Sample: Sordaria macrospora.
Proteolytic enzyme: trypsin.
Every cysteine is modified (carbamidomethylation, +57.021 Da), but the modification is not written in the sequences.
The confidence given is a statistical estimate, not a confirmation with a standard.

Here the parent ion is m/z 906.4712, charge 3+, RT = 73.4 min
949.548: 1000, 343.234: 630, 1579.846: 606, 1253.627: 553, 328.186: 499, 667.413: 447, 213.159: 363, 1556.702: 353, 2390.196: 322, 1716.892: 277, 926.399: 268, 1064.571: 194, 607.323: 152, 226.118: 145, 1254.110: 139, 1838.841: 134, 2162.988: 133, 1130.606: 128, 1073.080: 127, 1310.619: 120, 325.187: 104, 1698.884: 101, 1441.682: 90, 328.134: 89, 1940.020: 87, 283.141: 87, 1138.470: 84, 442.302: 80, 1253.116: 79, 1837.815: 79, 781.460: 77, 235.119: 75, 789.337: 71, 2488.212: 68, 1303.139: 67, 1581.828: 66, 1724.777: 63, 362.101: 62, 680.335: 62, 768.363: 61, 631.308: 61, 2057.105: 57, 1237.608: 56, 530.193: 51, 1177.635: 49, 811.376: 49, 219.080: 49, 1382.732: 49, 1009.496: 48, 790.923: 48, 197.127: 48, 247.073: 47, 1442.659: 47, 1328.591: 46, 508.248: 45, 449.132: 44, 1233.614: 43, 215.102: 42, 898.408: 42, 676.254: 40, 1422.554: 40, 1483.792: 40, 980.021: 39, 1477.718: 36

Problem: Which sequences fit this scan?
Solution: LVDMDSVQIHPTGFIDPANPQVPVK 99%

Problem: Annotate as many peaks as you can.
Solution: 197.13 int VP; 213.16 b2; 215.10 int VD; 219.08 int DM-CO; 226.12 int PQ; 235.12 int HP; 247.07 int DM; 283.14 int PAN; 325.19 int PQV; 328.19 b3; 343.23 y3; 362.10 int DMD; 442.30 y4; 449.13 int DMDS; 508.25 int PANPQ; 607.32 int PANPQV; 631.31 int PTGFID; 667.41 y6; 781.46 y7; 949.55 y9; 1064.57 y10; 1253.12 y23(2+); 1579.85 y15; 1698.88 y16-H2O; 1716.89 y16; 1940.02 y18-H2O; 2057.11 y19; 2390.20 y22; 2488.21 y23-NH3

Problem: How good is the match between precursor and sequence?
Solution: Against the calculated m/z of 906.4704, the error is +0.9 ppm.